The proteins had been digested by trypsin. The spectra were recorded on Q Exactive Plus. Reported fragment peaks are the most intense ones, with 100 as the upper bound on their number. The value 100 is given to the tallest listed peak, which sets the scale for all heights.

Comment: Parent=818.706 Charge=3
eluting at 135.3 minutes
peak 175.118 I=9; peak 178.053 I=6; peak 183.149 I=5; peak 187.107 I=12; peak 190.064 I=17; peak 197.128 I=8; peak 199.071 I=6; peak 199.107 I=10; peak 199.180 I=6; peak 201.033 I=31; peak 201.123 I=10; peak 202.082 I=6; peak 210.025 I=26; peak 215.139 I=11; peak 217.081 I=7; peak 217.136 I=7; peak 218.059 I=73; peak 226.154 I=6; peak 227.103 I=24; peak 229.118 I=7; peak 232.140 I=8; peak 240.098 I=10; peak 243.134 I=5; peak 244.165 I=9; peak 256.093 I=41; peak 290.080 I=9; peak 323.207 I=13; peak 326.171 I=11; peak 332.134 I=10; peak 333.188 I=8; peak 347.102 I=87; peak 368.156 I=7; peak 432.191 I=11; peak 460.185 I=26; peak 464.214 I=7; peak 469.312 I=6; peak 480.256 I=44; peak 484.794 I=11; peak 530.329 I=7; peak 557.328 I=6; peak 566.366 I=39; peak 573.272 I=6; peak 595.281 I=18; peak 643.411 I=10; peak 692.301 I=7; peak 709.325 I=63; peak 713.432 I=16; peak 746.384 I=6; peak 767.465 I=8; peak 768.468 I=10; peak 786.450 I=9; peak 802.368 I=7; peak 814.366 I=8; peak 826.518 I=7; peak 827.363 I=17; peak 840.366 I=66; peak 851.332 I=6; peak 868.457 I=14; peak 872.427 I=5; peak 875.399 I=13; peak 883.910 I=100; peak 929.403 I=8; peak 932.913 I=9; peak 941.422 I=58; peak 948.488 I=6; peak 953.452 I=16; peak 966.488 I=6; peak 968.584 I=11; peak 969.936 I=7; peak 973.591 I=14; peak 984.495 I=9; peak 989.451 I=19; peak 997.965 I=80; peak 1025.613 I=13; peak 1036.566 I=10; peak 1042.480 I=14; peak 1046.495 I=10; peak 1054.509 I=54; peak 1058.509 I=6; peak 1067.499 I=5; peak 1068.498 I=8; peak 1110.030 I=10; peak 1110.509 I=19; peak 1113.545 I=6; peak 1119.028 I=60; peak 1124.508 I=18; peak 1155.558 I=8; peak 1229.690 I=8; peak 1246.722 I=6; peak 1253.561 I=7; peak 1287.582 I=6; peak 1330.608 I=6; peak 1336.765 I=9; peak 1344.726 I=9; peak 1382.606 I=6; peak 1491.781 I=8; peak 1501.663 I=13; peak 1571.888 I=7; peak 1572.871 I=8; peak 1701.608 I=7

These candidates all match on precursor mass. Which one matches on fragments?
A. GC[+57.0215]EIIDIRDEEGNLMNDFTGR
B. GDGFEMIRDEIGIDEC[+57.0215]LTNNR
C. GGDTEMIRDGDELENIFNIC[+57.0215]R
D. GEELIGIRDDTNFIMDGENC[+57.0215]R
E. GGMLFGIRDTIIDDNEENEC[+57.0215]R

Answer: A, GC[+57.0215]EIIDIRDEEGNLMNDFTGR. Match counts for b and y ions: 23 for A, 1 for B, 2 for C, 1 for D and 1 for E.

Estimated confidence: 0.99
Ions assigned:
  175.118 y_1
  232.140 y_2
  333.188 y_3
  480.256 y_4
  595.281 y_5
  709.325 y_6
  840.366 y_7
  953.452 y_8
  1067.499 y_9
  1124.508 y_10
  1253.561 y_11
  1382.606 y_12
  827.363 y_14^2
  883.910 y_15^2
  941.422 y_16^2
  997.965 y_17^2
  1054.509 y_18^2
  1119.028 y_19^2
  218.059 b_2
  347.102 b_3
  460.185 b_4
  573.272 b_5
  1501.663 b_13
  692.301 y_6-17
  875.399 y_15-17^2
  932.913 y_16-17^2
  989.451 y_17-17^2
  1110.030 y_19-18^2
  1110.509 y_19-17^2
  190.064 a_2
  432.191 a_4
  201.123 internal-ID-28
  215.139 internal-EI-28
  229.118 internal-ID
  243.134 internal-EI
  290.080 internal-C[+57.0215]E